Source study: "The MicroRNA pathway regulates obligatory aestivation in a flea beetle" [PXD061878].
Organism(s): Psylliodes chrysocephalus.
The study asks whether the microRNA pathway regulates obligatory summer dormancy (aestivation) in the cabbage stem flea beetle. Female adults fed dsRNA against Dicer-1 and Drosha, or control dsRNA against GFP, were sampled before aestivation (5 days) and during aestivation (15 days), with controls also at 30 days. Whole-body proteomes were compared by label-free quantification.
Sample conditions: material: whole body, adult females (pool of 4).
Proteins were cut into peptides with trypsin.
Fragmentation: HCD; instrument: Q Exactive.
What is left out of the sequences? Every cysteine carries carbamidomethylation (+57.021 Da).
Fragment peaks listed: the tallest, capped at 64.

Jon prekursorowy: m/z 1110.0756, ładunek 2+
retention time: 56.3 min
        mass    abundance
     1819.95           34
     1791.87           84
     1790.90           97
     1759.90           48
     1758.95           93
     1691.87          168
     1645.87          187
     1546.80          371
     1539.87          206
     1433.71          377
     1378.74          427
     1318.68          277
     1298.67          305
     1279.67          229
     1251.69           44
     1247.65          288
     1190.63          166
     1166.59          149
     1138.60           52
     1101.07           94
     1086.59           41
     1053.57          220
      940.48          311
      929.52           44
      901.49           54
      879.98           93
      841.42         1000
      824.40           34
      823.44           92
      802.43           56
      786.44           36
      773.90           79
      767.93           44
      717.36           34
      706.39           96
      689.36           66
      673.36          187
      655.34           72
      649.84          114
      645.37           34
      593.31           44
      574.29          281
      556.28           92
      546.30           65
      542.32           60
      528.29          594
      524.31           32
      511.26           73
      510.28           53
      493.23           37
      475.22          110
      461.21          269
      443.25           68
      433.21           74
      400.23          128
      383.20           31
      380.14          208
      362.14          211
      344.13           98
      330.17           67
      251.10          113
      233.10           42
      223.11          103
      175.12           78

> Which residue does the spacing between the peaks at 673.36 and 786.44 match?
Observed 113.08, residue mass 113.08, matched to leucine or isoleucine (L/I).

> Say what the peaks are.
175.12 -> y1 | 233.10 -> b2 | 330.17 -> TEV internal | 344.13 -> b3-H2O | 362.14 -> b3 | 383.20 -> y3-NH3 | 400.23 -> y3 | 433.21 -> a4 | 443.25 -> TEVL internal | 461.21 -> b4 | 510.28 -> y4-H2O | 511.26 -> y4-NH3 | 528.29 -> y4 | 546.30 -> a5 | 556.28 -> b5-H2O | 574.29 -> b5 | 645.37 -> a6 | 673.36 -> b6 | 717.36 -> y13 2+ | 773.90 -> y14 2+ | 786.44 -> b7 | 823.44 -> y15 2+ | 841.42 -> y7 | 879.98 -> y16 2+ | 929.52 -> y17 2+ | 940.48 -> y8 | 1053.57 -> y9 | 1101.07 -> p-H2O 2+ | 1138.60 -> a11 | 1166.59 -> b11 | 1190.63 -> y10 | 1247.65 -> y11 | 1279.67 -> b12 | 1318.68 -> y12 | 1378.74 -> b13 | 1433.71 -> y13 | 1546.80 -> y14 | 1645.87 -> y15 | 1691.87 -> b16 | 1758.95 -> y16

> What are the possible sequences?
MTEVLVIDAGHLVPTDQPQR
Posterior probability: 99%